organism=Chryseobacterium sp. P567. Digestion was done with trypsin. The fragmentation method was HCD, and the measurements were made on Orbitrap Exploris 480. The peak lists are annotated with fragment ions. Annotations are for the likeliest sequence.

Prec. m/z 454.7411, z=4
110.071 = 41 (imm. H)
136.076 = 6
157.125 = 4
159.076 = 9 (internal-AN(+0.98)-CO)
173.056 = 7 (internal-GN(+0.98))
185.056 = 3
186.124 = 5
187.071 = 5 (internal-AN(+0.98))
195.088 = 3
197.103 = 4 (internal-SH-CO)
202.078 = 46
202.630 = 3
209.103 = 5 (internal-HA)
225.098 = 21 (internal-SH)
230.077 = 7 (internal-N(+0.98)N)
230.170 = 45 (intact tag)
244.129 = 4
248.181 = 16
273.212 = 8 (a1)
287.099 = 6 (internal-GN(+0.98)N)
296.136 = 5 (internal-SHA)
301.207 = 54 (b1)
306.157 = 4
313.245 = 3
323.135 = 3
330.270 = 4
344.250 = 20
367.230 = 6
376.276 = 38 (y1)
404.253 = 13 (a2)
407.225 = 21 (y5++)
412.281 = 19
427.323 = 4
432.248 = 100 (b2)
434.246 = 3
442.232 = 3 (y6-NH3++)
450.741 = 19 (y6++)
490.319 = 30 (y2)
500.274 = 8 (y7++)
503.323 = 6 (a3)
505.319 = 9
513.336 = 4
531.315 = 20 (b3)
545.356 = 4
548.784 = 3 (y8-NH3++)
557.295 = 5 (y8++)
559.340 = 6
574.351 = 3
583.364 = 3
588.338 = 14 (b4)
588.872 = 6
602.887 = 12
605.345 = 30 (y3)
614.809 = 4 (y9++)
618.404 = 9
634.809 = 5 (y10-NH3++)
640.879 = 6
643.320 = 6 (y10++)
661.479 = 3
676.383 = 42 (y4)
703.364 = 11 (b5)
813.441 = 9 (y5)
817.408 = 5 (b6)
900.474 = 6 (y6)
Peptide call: (+229.16)-AMVGN(+0.98)NVSHAN(+0.98)NK(+229.16) (fairly confident)
Elemental formula: C70[13C]8H128N20[15N]2O25S
Cleavages seen: 12 of 12
Neutral mass: 1814.935 Da